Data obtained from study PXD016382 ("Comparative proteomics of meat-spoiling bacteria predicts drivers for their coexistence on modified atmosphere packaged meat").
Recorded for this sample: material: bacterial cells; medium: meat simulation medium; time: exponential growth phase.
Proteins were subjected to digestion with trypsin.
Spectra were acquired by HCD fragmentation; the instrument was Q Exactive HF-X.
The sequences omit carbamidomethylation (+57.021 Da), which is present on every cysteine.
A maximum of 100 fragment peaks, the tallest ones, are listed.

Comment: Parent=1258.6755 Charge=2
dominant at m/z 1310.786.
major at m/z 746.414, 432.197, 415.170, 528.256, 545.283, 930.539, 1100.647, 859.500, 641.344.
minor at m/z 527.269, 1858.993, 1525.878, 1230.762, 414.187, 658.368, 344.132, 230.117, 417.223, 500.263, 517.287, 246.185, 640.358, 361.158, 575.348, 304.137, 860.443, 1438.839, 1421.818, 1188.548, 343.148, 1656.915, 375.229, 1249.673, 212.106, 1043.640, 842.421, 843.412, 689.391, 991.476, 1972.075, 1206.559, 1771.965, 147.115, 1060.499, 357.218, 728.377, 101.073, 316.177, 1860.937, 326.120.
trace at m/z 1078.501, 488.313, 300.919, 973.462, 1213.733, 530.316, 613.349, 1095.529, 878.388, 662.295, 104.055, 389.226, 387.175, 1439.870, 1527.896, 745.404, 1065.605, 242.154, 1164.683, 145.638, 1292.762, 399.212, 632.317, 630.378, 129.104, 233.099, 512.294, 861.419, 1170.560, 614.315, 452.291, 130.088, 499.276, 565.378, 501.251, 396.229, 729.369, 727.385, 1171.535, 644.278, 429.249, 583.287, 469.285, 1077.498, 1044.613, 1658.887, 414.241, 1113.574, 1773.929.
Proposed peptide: QTMAIISDMSQPLGLAIGNSLEVK, probability 99%
PTMs: none | Precursor error: +13.4 ppm | Matched intensity: 81% | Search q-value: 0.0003 | Neutral mass: 2515.336 Da
Fragment ions: 147.115 (y1) | 246.185 (y2) | 375.229 (y3) | 488.313 (y4) | 575.348 (y5) | 689.391 (y6) | 746.414 (y7) | 859.500 (y8) | 930.539 (y9) | 1100.647 (y11) | 1213.733 (y12) | 1310.786 (y13) | 1438.839 (y14) | 1525.878 (y15) | 1656.915 (y16) | 1771.965 (y17) | 1858.993 (y18) | 1972.075 (y19) | 230.117 (b2) | 361.158 (b3) | 432.197 (b4) | 545.283 (b5) | 658.368 (b6) | 745.404 (b7) | 991.476 (b9) | 1078.501 (b10) | 1206.559 (b11) | 129.104 (y1-H2O) | 130.088 (y1-NH3) | 357.218 (y3-H2O) | 1421.818 (y14-NH3) | 212.106 (b2-H2O) | 343.148 (b3-H2O) | 344.132 (b3-NH3) | 414.187 (b4-H2O) | 415.170 (b4-NH3) | 527.269 (b5-H2O) | 528.256 (b5-NH3) | 640.358 (b6-H2O) | 641.344 (b6-NH3) | 727.385 (b7-H2O) | 728.377 (b7-NH3) | 842.421 (b8-H2O) | 973.462 (b9-H2O) | 1060.499 (b10-H2O) | 1188.548 (b11-H2O) | 101.073 (a1) | 517.287 (a5) | 1249.673 (precursor-H2O 2+) | 233.099 (int TM) | 242.154 (int GLA) | 304.137 (int TMA) | 396.229 (int QPLG) | 417.223 (int TMAI) | 452.291 (int PLGLA) | 565.378 (int PLGLAI) | 104.055 (M immonium)